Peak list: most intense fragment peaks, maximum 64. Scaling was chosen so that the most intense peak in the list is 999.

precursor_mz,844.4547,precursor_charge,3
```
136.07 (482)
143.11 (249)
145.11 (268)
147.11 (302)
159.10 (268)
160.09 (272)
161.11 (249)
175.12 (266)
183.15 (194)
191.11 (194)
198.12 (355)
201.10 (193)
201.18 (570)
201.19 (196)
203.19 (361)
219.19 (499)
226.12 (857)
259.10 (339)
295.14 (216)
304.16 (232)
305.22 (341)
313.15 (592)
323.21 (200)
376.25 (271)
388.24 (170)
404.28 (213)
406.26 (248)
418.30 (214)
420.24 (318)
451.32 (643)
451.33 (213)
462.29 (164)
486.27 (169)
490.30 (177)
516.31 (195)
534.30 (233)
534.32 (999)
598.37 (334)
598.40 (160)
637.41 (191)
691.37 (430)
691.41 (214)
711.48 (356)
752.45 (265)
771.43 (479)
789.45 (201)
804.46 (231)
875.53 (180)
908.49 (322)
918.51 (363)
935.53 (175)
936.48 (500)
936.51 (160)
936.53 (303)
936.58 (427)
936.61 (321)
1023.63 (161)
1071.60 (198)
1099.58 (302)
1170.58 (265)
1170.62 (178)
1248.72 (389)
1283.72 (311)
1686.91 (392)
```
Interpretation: [iTRAQ8plex]-TQPGTFYALPQSPQLFK[iTRAQ8plex] (very high)
Mods: an iTRAQ 8-plex tag on the N-terminus and an iTRAQ 8-plex tag on K17
Theoretical neutral mass: 2530.4045 Da
Mass error: -24.6 ppm
Intensity explained: 37%
Bonds covered: 12 of 16
Organism: Arachis hypogaea
Order not fixed by the main ion series: P3-T5, P10-Q11, P13-Q14
Fragment matches:
y1 451.32
y2 598.40
y3 711.48
y5 936.58
y6 1023.63
y8 1248.72
b1 406.26
b2 534.32
b5 789.45
b6 936.51
b7 1099.58
b8 1170.62
b9 1283.72
b2-H2O 516.31
b5-H2O 771.43
b6-H2O 918.51
int. PQS-H2O 295.14
int. PQS 313.15
int. PQLF 486.27
imm. Y 136.07
whole tag 305.22

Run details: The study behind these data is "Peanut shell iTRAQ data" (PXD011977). The sample derives from Arachis hypogaea. Recorded for this sample: run type: fraction series; material: shell; extract: high-pH reversed-phase peptide fraction; itraq channels: mixed treatment conditions. Cleaved with trypsin. Instrument: TripleTOF 5600.